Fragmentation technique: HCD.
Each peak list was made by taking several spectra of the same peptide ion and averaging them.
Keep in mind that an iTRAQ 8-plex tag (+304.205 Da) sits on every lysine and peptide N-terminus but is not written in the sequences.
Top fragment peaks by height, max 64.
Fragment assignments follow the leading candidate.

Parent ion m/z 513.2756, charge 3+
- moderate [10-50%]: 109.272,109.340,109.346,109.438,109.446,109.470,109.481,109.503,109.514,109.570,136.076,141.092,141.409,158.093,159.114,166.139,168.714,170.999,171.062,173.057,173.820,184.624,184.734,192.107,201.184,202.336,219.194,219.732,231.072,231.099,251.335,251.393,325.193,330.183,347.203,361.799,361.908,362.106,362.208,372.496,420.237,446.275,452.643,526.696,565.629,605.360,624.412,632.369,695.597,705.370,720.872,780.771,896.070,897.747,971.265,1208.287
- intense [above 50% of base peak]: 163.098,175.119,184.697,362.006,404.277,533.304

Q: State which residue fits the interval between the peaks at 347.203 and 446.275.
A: Gap 99.072: valine (V), residue mass 99.068.

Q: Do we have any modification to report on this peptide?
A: Nope.

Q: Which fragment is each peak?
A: 175.119 [y1 +R] | 347.203 [y3 +TA] | 446.275 [y4 +V] | 533.304 [y5 +S] | 632.369 [y6 +V] | 404.277 [b1 +V] | 705.370 [b4 +ADD] | 158.093 [y1-NH3] | 330.183 [y3-NH3]

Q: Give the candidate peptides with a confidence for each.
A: VADDNSVSVTAR (prob. 99%)